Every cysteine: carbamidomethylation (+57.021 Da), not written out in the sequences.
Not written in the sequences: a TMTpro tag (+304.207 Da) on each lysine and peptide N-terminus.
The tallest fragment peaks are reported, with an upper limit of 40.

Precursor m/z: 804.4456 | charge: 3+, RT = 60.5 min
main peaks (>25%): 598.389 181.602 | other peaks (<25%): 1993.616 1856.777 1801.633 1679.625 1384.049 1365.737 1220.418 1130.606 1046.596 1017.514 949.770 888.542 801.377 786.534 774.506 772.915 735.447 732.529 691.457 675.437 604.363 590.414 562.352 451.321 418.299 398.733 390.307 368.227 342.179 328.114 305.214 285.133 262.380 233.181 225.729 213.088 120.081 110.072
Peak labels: 598.389 y2; 451.321 y1; 735.447 y3; 562.352 b3; 418.299 b1; 675.437 b4; 368.227 y3^2+; 888.542 b6; 774.506 b5; 110.072 H immonium; 1365.737 b10; 120.081 F immonium; 305.214 whole tag; 1046.596 y6; 328.114 DPD internal; 390.307 a1
Likeliest peptide: LGSIVNFSQDPDVHFK [confident]
Modifications: only the fixed ones; Monoisotopic mass: 2410.3142 Da; Precursor mass error: +0.3 ppm; Bond coverage: 9 of 15; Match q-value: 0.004; Order taken from the database: G2-S3, F7-D10, P11-V13

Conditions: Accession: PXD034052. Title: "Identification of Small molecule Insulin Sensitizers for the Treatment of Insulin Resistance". Sample species: Mus musculus. The study develops a luminescence-based high-throughput assay for GLUT4 translocation and identifies a small-molecule insulin sensitizer that acts through Unc119 proteins, independently of PPAR. Proteomics samples were TMTpro 16-plex labelled, pooled and fractionated, so each run holds a mix of conditions. The sample: multiplex: pooled TMTpro-16plex channels of mixed experimental conditions. The proteins had been digested by trypsin. MS instrument: Orbitrap Eclipse | fragmentation: HCD.